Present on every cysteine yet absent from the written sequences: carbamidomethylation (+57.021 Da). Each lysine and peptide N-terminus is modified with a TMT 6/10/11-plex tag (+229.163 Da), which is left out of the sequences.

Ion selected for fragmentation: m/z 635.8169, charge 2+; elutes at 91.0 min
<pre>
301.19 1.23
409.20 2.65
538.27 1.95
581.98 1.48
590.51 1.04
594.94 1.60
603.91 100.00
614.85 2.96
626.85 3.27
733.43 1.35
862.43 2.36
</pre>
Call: VM(+15.99)QEEFSR
Estimated probability: 75%
Alternatives: none
Neutral mass: 1269.619 Da
Identified fragments: 409.20 (y3 +FSR); 538.27 (y4 +E); 733.43 (b4); 862.43 (b5 +E); 626.85 (precursor-18(2+))

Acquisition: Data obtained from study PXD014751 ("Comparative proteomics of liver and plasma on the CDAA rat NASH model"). Sample organism: Rattus norvegicus. Recorded for this sample: strain: Han Wistar (RjHan:WI); time: 12 weeks on diet; diet: CDAA and CSAA animals mixed in one TMT plex. The enzyme used for digestion was trypsin. For these measurements the instrument was Orbitrap Fusion Lumos and fragmentation was done by CID. Expect fragment mass errors of up to 0.5 m/z.